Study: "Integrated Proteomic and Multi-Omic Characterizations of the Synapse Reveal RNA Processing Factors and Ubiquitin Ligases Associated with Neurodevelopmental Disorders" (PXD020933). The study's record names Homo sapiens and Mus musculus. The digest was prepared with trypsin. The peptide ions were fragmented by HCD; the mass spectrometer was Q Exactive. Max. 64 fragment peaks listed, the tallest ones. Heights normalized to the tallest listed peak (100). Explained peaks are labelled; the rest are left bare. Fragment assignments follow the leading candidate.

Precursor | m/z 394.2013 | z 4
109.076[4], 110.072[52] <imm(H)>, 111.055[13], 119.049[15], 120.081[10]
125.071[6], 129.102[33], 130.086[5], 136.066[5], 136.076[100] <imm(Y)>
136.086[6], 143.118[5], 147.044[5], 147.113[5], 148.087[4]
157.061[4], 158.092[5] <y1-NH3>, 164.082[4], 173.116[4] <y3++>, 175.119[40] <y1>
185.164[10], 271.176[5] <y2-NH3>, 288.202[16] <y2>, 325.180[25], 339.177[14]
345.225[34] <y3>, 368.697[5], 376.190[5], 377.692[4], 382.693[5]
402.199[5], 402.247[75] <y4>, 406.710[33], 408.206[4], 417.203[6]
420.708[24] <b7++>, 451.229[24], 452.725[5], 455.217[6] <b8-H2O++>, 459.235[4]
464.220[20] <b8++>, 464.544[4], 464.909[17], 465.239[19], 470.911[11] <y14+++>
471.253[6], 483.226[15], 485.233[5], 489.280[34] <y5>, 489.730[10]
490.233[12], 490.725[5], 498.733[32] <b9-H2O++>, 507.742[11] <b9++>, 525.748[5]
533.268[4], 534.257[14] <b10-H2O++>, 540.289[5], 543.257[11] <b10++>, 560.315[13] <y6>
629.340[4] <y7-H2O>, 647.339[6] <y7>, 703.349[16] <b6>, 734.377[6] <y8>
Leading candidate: YSRPQAHSSASGGIR
Reliability: 99%
Modified residues: none | Calculated mass: 1572.7757 Da | Bonds covered: 10 of 14 | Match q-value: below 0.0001 | Source protein: Calmodulin-regulated spectrin-associated protein 2 (CAMSAP2, Q08AD1) | Position in protein: 398-412